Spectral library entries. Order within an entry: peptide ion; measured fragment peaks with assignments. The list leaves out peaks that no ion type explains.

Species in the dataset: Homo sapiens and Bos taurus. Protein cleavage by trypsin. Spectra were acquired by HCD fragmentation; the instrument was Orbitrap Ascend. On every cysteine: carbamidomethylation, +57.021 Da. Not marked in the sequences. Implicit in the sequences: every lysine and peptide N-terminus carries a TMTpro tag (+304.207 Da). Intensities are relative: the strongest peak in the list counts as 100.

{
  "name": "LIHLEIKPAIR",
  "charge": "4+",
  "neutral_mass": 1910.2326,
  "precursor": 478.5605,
  "peakList": [[175.1174, 22, "y1"], [215.1378, 3, "internal LE-CO"], [223.1543, 7, "internal IH-CO"], [243.1331, 5, "internal LE"], [251.1461, 8, "internal IH"], [305.2144, 13, "cleaved tag"], [334.7213, 65, "b3(2+)"], [390.2994, 12, "a1"], [391.2640, 10, "b4(2+)"], [418.2949, 54, "b1"], [439.2659, 6, "y4-NH3"], [444.7987, 12, "y5(2+)"], [455.7846, 20, "b5(2+)"], [456.2878, 40, "y4"], [460.9539, 23, "y9(3+)"], [474.0591, 5, "precursor-H2O(4+)"], [485.9865, 12, "b7(3+)"], [501.3390, 23, "y6(2+)"], [503.3824, 6, "a2"], [531.3763, 100, "b2"], [556.8522, 4, "y7-H2O(2+)"], [565.8587, 67, "y7(2+)"], [622.4009, 85, "y8(2+)"], [668.4380, 14, "b3"], [675.4286, 5, "internal EIK"], [690.9313, 18, "y9(2+)"], [747.4696, 6, "y10(2+)"]]
}
Reliability: firm, 99%

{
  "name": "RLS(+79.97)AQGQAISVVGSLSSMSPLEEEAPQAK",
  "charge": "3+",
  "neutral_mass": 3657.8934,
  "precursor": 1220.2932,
  "peakList": [[340.1839, 6, "internal PLE"], [374.2340, 7, "y4(2+)"], [409.7523, 6, "y5(2+)"], [451.3142, 29, "y1"], [514.2968, 5, "b7-H3PO4(2+)"], [522.3537, 23, "y2"], [598.8057, 6, "b8(2+)"], [606.3580, 14, "b9-H3PO4(2+)"], [643.4083, 10, "b3-H3PO4"], [649.8718, 9, "b10-H3PO4(2+)"], [655.3454, 8, "b9(2+)"], [669.3079, 6, "internal PLEEEA"], [689.8535, 15, "b10-H2O(2+)"], [739.3906, 10, "b11-H2O(2+)"], [747.4607, 100, "y4"], [748.9410, 7, "b12-H3PO4(2+)"], [797.9299, 12, "b12(2+)"], [818.4965, 23, "y5"], [917.9924, 10, "b15-NH3(2+)"], [940.4866, 7, "b5"], [1027.5992, 6, "b7-H3PO4"], [1073.5812, 10, "b19-H3PO4(2+)"], [1076.5826, 15, "y7"], [1113.5631, 7, "b19-H2O(2+)"], [1114.0457, 8, "b19-NH3(2+)"], [1205.6294, 8, "y8"], [1214.6229, 5, "precursor-NH3(3+)"], [1227.6377, 7, "b21(2+)"], [1307.6786, 5, "b23-H3PO4(2+)"], [1309.6821, 8, "b9"], [1415.7574, 34, "y10"], [1502.7816, 16, "y11"], [1721.8652, 6, "b14-NH3"]]
}
Reliability: firm, 99%

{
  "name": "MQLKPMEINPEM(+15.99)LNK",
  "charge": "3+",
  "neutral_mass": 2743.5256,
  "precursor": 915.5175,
  "peakList": [[305.2137, 24, "cleaved tag"], [451.3179, 42, "y1"], [526.2861, 21, "y6(2+)"], [555.3550, 64, "b4(2+)"], [565.3545, 40, "y2"], [669.3984, 15, "b6(2+)"], [677.4023, 100, "b3"], [733.9137, 39, "b7(2+)"], [790.4581, 35, "b8(2+)"], [909.8253, 30, "precursor-NH3(3+)"], [1051.5876, 34, "y6"], [1109.7068, 19, "b4"], [1635.8615, 17, "y11"], [1693.9382, 15, "b9"]]
}
Reliability: good, 90%